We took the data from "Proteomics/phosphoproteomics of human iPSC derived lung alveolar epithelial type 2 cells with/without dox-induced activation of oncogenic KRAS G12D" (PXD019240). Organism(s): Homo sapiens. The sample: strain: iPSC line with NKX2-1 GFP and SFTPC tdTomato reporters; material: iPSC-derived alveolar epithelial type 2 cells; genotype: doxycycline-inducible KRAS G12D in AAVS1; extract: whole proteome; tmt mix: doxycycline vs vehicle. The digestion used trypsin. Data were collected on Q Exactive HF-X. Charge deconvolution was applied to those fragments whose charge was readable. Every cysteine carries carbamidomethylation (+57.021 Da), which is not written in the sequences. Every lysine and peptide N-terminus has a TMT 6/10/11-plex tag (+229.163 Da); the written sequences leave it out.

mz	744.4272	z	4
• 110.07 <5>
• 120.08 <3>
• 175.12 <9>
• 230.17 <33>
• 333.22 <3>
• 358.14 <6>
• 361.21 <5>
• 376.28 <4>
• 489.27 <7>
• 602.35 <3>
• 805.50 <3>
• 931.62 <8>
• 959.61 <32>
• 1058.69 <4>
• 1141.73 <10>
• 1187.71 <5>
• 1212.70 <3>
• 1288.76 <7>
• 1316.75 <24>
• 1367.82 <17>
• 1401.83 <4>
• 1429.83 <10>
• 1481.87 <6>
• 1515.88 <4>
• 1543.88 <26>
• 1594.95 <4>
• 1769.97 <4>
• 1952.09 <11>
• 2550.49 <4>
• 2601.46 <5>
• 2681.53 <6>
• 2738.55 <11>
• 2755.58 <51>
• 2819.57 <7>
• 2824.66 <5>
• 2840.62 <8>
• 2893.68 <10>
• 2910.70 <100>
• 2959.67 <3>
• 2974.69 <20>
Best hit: MQLKPMEINPEM[Oxidation]LNKVLSR (confidence 99%)
Modified residues: oxidation on M12; Share of listed intensity explained: 54%; Backbone bonds with an ion: 11 of 18; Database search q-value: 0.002; Protein match: Ubiquitin carboxyl-terminal hydrolase isozyme L1 (UCHL1, P09936); Position in protein: 1-19; Organism: Homo sapiens; Stretches of unproven order: P5-M6, P10-E11, L13-S18
Peaks accounted for: y1 175.12; tag ion 230.17; a1 333.22; PME internal 358.14; b1 361.21; b2 489.27; b3 602.35; a4 931.62; b4 959.61; y7 1058.69; y8-CH4SO 1141.73; b6 1187.71; a7 1288.76; b7 1316.75; y10-CH4SO 1367.82; a8 1401.83; b8 1429.83; y11-CH4SO 1481.87; a9 1515.88; b9 1543.88; y12-CH4SO 1594.95; b11 1769.97; y15-CH4SO 1952.09; y18-CH4SO 2550.49; precursor 2974.69